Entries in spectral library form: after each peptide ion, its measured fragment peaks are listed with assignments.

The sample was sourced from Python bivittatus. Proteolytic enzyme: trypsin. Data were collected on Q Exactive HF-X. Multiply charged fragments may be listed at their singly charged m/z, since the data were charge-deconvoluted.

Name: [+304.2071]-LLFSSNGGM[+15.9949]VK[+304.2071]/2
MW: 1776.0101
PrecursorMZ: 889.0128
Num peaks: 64
110.072 50
120.081 34 imm(F)
136.076 28
175.119 29
179.170 29
230.170 155
232.177 49
233.180 99
276.216 22
277.219 25
305.214 197 intact tag
323.225 127
348.257 32
376.288 27
388.288 47
390.303 136 a1
418.298 456 b1
451.320 343 y1
503.388 26 a2
531.383 280 b2
550.388 97 y2
633.425 48 y3-CH4SO
650.457 62 a3
678.451 187 b3
690.448 39 y4-CH4SO
747.469 104 b4-H2O
765.484 83 b4
811.467 44 y5
834.505 37 b5-H2O
852.516 50 b5
861.512 57 y6-CH4SO
925.512 28 y6
938.561 23 a6
948.544 80 b6-H2O
966.559 78 b6
1012.542 38 y7
1023.580 41 b7
1035.576 129 y8-CH4SO
1080.601 76 b8
1099.573 60 y8
1163.639 74 b9-CH4SO
1182.644 117 y9-CH4SO
1208.698 70
1227.638 45 b9
1246.644 50 y9
1262.709 67 b10-CH4SO
1295.728 110 y10-CH4SO
1326.707 38 b10
1359.732 38 y10
1408.816 38
1480.848 27
1483.856 36
1534.862 107
1539.878 36
1551.882 514
1555.893 97
1556.898 255
1598.856 22
1600.862 29
1615.884 303
1695.994 86
1713.019 999
1758.996 26
1777.019 401 parent
Assignment confidence: high, 99%